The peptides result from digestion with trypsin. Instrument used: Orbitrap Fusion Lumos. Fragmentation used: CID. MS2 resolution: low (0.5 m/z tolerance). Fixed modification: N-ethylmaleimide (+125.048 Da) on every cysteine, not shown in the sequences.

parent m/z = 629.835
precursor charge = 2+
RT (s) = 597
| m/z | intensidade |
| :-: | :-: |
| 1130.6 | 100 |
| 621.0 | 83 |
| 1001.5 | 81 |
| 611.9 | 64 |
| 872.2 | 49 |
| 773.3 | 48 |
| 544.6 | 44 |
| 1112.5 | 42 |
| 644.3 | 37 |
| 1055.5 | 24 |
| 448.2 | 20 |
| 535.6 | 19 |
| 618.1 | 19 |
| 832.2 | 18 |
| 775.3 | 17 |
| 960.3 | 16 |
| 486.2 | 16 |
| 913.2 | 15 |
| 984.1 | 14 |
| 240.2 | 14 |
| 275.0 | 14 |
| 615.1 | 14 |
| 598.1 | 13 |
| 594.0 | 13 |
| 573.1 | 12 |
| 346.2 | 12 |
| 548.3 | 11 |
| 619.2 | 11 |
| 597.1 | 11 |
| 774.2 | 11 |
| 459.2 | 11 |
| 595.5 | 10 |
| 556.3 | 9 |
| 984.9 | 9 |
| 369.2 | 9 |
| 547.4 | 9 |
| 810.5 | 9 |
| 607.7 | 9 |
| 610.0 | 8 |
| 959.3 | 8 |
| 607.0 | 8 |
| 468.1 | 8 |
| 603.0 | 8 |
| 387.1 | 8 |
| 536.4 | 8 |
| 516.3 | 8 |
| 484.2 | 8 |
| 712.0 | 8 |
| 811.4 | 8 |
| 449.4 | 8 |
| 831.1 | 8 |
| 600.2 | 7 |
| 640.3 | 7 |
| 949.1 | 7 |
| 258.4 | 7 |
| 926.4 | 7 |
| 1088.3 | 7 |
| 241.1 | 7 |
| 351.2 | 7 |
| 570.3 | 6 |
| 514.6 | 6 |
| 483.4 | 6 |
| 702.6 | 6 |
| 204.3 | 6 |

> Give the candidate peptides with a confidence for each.
- KEEVEANLAAGK (prob. 99%)

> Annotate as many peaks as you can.
275.0 y3; 346.2 y4; 369.2 b3-H2O; 387.1 b3; 459.2 y5; 468.1 b4-H2O; 486.2 b4; 573.1 y6; 597.1 b5-H2O; 598.1 b5-NH3; 615.1 b5; 621.0 prec-H2O^2; 644.3 y7; 773.3 y8; 774.2 y8 13C; 872.2 y9; 913.2 b8; 1001.5 y10; 1055.5 b10; 1112.5 b11; 1130.6 y11

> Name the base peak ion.
That's y11 at m/z 1130.6, in other words the last 11 residues (EEVEANLAAGK), charge 1+.